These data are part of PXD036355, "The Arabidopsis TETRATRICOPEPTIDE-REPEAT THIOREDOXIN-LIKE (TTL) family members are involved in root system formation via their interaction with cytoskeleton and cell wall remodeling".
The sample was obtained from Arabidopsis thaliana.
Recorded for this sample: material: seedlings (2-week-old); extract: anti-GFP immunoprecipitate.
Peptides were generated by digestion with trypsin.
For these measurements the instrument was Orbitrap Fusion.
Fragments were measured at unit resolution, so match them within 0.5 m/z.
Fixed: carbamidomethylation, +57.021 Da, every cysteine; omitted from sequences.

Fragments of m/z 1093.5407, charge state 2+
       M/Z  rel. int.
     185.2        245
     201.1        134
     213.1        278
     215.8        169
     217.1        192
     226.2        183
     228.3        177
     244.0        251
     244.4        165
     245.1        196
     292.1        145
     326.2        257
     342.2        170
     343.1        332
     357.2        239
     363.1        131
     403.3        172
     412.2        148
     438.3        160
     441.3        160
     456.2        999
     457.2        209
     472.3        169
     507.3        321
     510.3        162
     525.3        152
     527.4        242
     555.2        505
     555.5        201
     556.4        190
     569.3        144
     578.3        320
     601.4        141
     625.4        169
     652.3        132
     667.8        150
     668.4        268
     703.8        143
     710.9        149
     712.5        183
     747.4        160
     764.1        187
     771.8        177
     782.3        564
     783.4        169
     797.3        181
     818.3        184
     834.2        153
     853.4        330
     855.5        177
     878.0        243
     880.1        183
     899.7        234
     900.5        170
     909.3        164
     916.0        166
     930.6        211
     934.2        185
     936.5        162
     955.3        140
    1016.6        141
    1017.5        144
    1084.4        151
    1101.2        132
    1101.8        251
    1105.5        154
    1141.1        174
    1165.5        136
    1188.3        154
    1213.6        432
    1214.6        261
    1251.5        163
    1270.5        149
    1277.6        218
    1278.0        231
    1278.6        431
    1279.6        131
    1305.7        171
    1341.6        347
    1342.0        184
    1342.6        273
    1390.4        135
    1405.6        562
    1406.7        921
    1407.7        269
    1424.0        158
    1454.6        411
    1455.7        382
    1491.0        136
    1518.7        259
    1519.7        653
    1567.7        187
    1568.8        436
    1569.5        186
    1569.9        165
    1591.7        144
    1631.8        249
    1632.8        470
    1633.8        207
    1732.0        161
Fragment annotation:
y3 +MGR	363.1
y5 +GS	507.3
y6 +A	578.3
y8 +GF	782.3
y9 +A	853.4
y10 +Y	1016.6
y12 +NM[+15.9949]	1277.6
y13 +Q	1405.6
y14 +L	1518.7
y15 +L	1631.8
y17 2+ +EV	930.6
b2 +VL	213.1
b4 +NE	456.2
b5 +V	555.2
b6 +L	668.4
b14-NH3	1591.7
a2	185.2
a5	527.4
a11	1305.7
p-H2O 2+	1084.4
b4 M+1	457.2
y8 M+1	783.4
Top hit: VLNEVLLQNM[+15.9949]YAGFAGSMGR
Conf.: 99%
Mods: oxidation on M10
Molecular formula: C95H152N26O29S2
Bond coverage: 13 of 19
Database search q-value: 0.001
Neutral mass: 2185.067 Da
Residues the ladder does not order: V1-L2, N9-M10, G13-F14, G16-S17, M18-R20